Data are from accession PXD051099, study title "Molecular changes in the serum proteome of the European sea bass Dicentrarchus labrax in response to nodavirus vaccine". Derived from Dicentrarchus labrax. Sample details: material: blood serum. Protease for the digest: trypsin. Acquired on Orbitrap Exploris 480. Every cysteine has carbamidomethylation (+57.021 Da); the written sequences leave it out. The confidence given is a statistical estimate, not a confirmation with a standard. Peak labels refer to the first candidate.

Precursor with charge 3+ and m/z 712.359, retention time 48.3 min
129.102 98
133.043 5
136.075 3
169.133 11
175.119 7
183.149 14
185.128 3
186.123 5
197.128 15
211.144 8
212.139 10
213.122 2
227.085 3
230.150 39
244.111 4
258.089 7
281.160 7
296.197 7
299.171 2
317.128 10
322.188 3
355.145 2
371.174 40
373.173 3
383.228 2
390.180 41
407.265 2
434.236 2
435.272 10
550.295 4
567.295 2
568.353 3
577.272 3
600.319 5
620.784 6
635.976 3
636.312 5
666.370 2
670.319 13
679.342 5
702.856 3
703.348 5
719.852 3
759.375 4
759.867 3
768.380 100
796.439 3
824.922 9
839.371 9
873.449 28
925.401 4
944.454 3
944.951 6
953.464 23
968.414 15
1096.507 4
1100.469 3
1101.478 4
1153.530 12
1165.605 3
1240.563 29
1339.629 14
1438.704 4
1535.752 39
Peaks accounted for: 133.043 [Imm-C(cam)]; 169.133 [int PV-CO]; 175.119 [y1]; 183.149 [int PI-CO]; 186.123 [int GK]; 197.128 [int PV]; 211.144 [int PI]; 212.139 [b2-H2O]; 213.122 [b2-NH3]; 230.150 [b2]; 258.089 [int CP]; 296.197 [int PVV]; 322.188 [y2]; 371.174 [int CPI]; 383.228 [int PVVS]; 390.180 [b3]; 407.265 [int PIPV]; 435.272 [y3]; 550.295 [y4]; 577.272 [y9(2+)]; 600.319 [b5]; 620.784 [y10(2+)]; 635.976 [y16(3+)]; 636.312 [y16(3+) isotope]; 670.319 [y11(2+)]; 679.342 [y5]; 719.852 [y12(2+)]; 759.375 [y13-H2O(2+)]; 759.867 [y13-NH3(2+)]; 768.380 [y13(2+)]; 796.439 [b7]; 824.922 [y14(2+)]; 839.371 [y6]; 873.449 [y15(2+)]; 944.454 [y16-H2O(2+)]; 944.951 [y16-NH3(2+)]; 953.464 [y16(2+)]; 968.414 [y7]; 1096.507 [y8]; 1153.530 [y9]; 1240.563 [y10]; 1339.629 [y11]; 1438.704 [y12]; 1535.752 [y13]
Proposed sequence: TKCPIPVVSGKECEDIFR (0.99)
Chemical formula: C92H151N25O29S2 | Monoisotopic mass: 2134.0551 Da | Intensity explained: 78% | Bonds covered: 16 of 17 | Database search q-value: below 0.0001 | Neutral mass: 2134.055 Da | Residues the ladder does not order: T1-K2